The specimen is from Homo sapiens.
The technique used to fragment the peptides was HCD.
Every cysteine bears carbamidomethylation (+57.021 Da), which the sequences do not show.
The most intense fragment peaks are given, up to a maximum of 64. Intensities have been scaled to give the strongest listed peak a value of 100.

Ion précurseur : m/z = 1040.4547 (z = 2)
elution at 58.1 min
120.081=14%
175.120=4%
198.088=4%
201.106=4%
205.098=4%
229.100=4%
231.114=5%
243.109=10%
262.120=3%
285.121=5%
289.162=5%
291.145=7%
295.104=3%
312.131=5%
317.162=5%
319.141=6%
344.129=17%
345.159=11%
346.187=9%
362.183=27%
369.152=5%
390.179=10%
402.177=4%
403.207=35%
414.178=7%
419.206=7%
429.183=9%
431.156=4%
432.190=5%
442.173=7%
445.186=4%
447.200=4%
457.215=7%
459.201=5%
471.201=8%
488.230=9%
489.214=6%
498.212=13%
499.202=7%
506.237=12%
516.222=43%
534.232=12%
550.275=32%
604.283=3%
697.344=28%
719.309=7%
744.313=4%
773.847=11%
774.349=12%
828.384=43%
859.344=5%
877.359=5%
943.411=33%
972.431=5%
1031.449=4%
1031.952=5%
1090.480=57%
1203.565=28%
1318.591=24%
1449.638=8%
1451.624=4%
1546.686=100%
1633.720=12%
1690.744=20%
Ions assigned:
mz,ion
175.120,y1
289.162,y3
346.187,y4
403.207,y5
550.275,y6
697.344,y7
828.384,y8
943.411,y9
1090.480,y10
1203.565,y11
1318.591,y12
1449.638,y13
1546.686,y14
773.847,y14 2+
1633.720,y15
1690.744,y16
243.109,b4
390.179,b5
447.200,b6
534.232,b7
877.359,b10
516.222,b7-H2O
744.313,b9-H2O
859.344,b10-H2O
972.431,b11-H2O
362.183,a5
419.206,a6
506.237,a7
1031.449,p-H2O 2+
1031.952,p-NH3 2+
201.106,internal PM-CO
205.098,internal GF
229.100,internal PM
262.120,internal GGF
319.141,internal GGGF
344.129,internal PMD
457.215,internal PMDI
604.283,internal PMDIF
719.309,internal PMDIFD
120.081,Imm-F
774.349,y14 2+ M+1
Possible sequences: {"AGGGFGSPMDIFDMFFGGGGR": 0.99}
Calculated monoisotopic mass: 2078.8979 Da | Precursor mass error: -1.5 ppm | From protein: DnaJ homolog subfamily A member 1 (DNAJA1, P31689) | Residues: 77-97 | Measured neutral mass: 2078.895 Da | Residues the ladder does not order: A1-G4